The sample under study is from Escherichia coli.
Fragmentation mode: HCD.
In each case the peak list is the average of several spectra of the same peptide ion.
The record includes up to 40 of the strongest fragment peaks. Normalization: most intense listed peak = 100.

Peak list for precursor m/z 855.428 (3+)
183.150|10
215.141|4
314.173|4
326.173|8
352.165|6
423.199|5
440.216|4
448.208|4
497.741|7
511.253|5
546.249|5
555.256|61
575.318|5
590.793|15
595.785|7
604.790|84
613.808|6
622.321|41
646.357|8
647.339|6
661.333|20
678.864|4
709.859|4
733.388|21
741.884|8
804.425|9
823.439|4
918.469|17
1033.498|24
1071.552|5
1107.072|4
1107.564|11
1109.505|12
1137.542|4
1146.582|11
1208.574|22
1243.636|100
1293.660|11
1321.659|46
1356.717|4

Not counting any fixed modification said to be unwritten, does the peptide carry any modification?
No, none to report.

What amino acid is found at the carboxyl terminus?
Arginine, R.

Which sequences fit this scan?
VDHAGNRTEEVIPLDNASASEIAR
Confidence: secure

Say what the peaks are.
int(EIA) 314.173 | int(PLD) 326.173 | b3 352.165 | b4 423.199 | int(PLDN) 440.216 | int(PLDNA) 511.253 | b10-H2O^2 546.249 | b10^2 555.256 | y5 575.318 | b11-H2O^2 595.785 | b11^2 604.790 | y12-NH3^2 613.808 | y12^2 622.321 | y6 646.357 | b12^2 661.333 | y13^2 678.864 | b13^2 709.859 | y7 733.388 | y8 804.425 | y9 918.469 | y10 1033.498 | y20^2 1071.552 | y21^2 1107.072 | y21^2 iso1 1107.564 | b10 1109.505 | y11 1146.582 | b11 1208.574 | y12 1243.636 | a12 1293.660 | b12 1321.659 | y13 1356.717

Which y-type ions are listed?
y5, y6, y7, y8, y9, y10, y11, y12, y13, y20 and y21.